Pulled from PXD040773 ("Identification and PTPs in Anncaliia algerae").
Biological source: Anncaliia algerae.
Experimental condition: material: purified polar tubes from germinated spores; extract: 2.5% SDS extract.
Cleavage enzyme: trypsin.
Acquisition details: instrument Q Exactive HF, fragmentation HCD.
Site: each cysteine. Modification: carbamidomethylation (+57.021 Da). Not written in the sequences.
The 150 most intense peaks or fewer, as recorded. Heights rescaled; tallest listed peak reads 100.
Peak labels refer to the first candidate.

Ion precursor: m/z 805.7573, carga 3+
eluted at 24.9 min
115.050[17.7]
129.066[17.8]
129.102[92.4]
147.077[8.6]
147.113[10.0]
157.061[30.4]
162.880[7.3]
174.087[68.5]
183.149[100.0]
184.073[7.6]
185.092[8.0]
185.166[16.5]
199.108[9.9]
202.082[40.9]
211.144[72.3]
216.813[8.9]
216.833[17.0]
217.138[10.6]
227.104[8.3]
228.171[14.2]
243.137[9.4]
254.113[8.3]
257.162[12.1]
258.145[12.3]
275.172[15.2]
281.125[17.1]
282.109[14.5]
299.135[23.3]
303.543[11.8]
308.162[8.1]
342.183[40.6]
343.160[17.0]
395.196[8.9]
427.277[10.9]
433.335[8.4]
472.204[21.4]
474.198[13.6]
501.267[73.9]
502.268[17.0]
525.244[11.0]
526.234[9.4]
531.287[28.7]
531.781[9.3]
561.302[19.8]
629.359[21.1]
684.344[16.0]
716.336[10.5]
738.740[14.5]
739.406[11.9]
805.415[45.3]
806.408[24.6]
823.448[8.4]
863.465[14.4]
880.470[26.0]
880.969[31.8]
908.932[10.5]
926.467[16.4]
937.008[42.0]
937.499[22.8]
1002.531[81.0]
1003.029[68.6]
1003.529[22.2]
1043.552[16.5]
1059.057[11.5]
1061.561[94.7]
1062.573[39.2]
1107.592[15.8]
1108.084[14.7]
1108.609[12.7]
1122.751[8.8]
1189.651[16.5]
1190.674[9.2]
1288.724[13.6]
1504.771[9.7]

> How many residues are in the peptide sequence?
21 residues.

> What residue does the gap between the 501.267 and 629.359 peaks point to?
Delta = 128.092; match: lysine (K) (residue mass 128.095).

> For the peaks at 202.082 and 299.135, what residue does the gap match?
Between the peaks lies a gap of 97.053, matching proline (P), for which the residue mass is 97.053.

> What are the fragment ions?
mz,ion
147.11,y1 +K
275.17,y2 +Q
501.27,y4 +PE
629.36,y5 +K
863.47,y7 +YA
1061.56,y9 +PT
531.29,y9++
1189.65,y10 +K
1288.72,y11 +V
823.45,y14++ +DLE
880.47,y15++ +N
937.01,y16++ +I
1002.53,y17++ +M
1059.06,y18++ +I
1107.59,y19++ +P
202.08,b2 +NS
299.14,b3 +P
129.10,y1-H2O
257.16,y2-H2O
258.15,y2-NH3
1043.55,y9-H2O
184.07,b2-H2O
281.13,b3-H2O
282.11,b3-NH3
395.20,b4-NH3
525.24,b5-H2O
526.23,b5-NH3
174.09,a2
183.15,int(PI-CO)
185.09,int(SP)
199.11,int(PT)
211.14,int(PI)
227.10,int(PE)
228.17,int(VK)
342.18,int(PIM)
343.16,int(IND)
472.20,int(NDLE)
561.30,int(PTYAK)
502.27,y4 iso1
880.97,y15++ iso1
1003.03,y17++ iso1
1003.53,y17++ iso2
1062.57,y9 iso1
1108.08,y19++ iso1

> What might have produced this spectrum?
NSPIMINDLEVKPTYAKPEQK
Confidence: confident, 99%

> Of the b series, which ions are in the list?
b2 and b3.